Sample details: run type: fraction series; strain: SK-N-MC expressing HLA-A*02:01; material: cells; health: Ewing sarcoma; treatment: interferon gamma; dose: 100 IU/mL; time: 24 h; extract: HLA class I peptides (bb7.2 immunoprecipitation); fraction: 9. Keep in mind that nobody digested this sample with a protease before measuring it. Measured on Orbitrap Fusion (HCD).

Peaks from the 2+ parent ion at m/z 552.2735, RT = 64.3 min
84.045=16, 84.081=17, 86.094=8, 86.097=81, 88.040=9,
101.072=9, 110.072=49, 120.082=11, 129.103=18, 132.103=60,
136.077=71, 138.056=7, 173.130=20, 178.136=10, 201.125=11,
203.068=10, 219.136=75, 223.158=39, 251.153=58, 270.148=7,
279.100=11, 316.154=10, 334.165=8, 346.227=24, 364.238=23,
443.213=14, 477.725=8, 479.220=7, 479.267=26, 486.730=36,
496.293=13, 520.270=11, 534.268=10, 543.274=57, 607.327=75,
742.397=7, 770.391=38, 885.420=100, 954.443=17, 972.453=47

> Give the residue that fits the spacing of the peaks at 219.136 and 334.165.
The match is aspartate (D): gap 115.029, residue mass 115.027.

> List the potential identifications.
HLIDQYDSL
How sure: 0.99

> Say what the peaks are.
885.420 b7, 86.097 immonium L/I, 219.136 y2, 607.327 b5, 136.077 immonium Y, 132.103 y1, 251.153 b2, 543.274 precursor-H2O(2+), 110.072 immonium H, 972.453 b8, 223.158 a2, 770.391 b6, 486.730 b8(2+), 479.267 b4, 346.227 b3-H2O, 364.238 b3, 954.443 b8-H2O, 84.045 immonium Q-NH3, 443.213 b7(2+), 279.100 int YD, 201.125 y2-H2O, 316.154 y3-H2O, 203.068 int DS, 88.040 immonium D, 101.072 immonium Q, 477.725 b8-H2O(2+), 334.165 y3, 479.220 y4-H2O, 742.397 a6

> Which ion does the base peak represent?
That peak, m/z 885.420, is b7: the first 7 residues (HLIDQYD), charge 1+.

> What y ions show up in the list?
y1, y2 and y3.